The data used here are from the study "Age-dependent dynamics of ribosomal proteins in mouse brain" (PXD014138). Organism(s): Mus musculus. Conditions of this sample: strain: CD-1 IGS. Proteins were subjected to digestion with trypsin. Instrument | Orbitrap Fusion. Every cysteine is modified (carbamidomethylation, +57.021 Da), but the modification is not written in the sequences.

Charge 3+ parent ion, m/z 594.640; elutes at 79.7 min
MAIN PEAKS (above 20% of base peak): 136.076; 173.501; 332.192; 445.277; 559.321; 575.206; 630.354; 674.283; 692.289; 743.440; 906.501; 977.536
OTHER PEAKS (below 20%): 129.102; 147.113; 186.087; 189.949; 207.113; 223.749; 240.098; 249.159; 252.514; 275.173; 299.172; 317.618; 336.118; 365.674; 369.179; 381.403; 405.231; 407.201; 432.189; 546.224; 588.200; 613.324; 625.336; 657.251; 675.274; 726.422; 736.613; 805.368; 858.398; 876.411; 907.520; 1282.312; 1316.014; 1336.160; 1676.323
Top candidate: EQGYDVIAYLANIGQK
Probability: 99%
Modified residues: none | Molecular formula: C80H124N20O26 | Monoisotopic mass: 1780.8996 Da | Matched intensity: 72% | Bond coverage: 10 of 15 | Protein's organism: Mus musculus | Precursor neutral mass: 1780.898 Da
Fragment annotation: y_1-H2O at 129.102, imm. Y at 136.076, y_1 at 147.113, internal QG at 186.087, b_2-H2O at 240.098, y_2 at 275.173, internal LAN at 299.172, y_3 at 332.192, internal GYD at 336.118, y_4 at 445.277, y_5 at 559.321, b_5-H2O at 575.206, y_6-NH3 at 613.324, y_6 at 630.354, b_6-H2O at 674.283, b_6 at 692.289, y_7-NH3 at 726.422, y_7 at 743.440, b_7 at 805.368, b_8-H2O at 858.398, b_8 at 876.411, y_8 at 906.501, y_9 at 977.536